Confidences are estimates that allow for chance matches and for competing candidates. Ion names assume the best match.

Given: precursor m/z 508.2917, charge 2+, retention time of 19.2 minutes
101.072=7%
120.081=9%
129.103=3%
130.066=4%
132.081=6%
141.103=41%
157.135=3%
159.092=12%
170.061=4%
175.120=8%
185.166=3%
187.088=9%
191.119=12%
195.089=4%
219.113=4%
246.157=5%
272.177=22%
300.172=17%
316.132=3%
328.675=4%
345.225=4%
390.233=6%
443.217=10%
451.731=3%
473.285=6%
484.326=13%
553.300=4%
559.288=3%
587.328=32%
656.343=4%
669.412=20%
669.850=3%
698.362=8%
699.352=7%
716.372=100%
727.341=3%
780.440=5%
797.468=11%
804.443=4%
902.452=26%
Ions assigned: 175.120 = y1+, 484.326 = y4+, 669.412 = y6+, 797.468 = y7+, 219.113 = b2+, 780.440 = y7-NH3+, 191.119 = a2+, 101.072 = Imm-Q, 120.081 = Imm-F
Match: AFQGQPVLR (confidence 99%)
Modifications: none; Error: +7.7 ppm; Bonds covered: 4 of 8; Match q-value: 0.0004; Measured neutral mass: 1014.569 Da
Probable second peptide in the scan: LWENQVAR, 2+, precursor 508.27. Ions: 246.157 = y2+, 300.172 = b2+, 345.225 = y3+, 473.285 = y4+, 587.328 = y5+, 716.372 = y6+, 902.452 = y7+

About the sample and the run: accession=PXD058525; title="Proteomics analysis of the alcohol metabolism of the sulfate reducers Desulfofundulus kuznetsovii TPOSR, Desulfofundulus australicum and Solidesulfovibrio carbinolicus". Sample conditions: material: cells; genotype: wild type; treatment: electron donor: methanol; dose: 20 mM; medium: sulfate basal medium with cobalt and vitamin B12; time: mid-exponential phase. Digestion enzyme: trypsin. Mass spectrometer Orbitrap Exploris 480, fragmentation HCD.